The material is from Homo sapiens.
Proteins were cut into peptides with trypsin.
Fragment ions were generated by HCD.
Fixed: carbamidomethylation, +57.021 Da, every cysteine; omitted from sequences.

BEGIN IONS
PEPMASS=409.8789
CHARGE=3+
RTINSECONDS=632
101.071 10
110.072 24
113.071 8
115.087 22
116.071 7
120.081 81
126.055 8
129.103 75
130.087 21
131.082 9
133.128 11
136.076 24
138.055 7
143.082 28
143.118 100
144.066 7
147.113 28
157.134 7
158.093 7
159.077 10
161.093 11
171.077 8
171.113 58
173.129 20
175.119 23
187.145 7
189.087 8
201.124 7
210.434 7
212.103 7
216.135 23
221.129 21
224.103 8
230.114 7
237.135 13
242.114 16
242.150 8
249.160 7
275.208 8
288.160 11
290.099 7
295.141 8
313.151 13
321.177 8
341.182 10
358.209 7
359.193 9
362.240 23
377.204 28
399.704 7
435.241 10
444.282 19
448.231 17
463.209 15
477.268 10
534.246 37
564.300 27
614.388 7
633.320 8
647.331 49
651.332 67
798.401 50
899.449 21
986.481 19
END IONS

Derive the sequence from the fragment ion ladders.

The neutral mass calculated from the precursor m/z 409.8789 and charge 3+ is 1226.615 Da.

Take water plus a proton (19.018) as the start and read the y series from the C-terminus:
y1 147.113: +128.095 = K
y2 275.208: +128.095 = K
y3 362.240: +87.032 = S
y4 477.268: +115.028 = D
y5 564.300: +87.032 = S
y6 651.332: +87.032 = S
y7 798.401: +147.069 = F
y8 899.449: +101.048 = T
y9 986.481: +87.032 = S
Subtract the last y ion from the whole peptide (MH+): 241.14 = a gap, perhaps L/I + Q

We read the b series from the N-terminus, starting from a proton (1.007):
b2 171.113: +170.106 = a gap, perhaps A + V, or G + L/I
b3 242.150: +71.037 = A

From these steps alone: <170.106>ASTFSSDSKK.

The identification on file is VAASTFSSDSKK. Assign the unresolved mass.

170.106 Da is VA, whose residues add up to 170.106.
The peptide's calculated mass is 1226.614 Da.

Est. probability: 99%
Assigned peaks:
- a2, 143.118
- imm F, 120.081
- y1-H2O, 129.103
- y6, 651.332
- b2, 171.113
- y7, 798.401
- y1, 147.113
- int AA, 143.082
- y5, 564.300
- int SK, 216.135
- y3, 362.240
- int AA-CO, 115.087
- y1-NH3, 130.087
- y8, 899.449
- y9, 986.481
- int ST-CO, 161.093
- int AS, 159.077
- y4, 477.268
- int AS-CO, 131.082
- y6-H2O, 633.320
- int ST, 189.087
- int ST-H2O, 171.077
- y2, 275.208
- b3, 242.150
- y7^2, 399.704
- int AAS, 230.114
- int AAS-H2O, 212.103
- int SSD, 290.099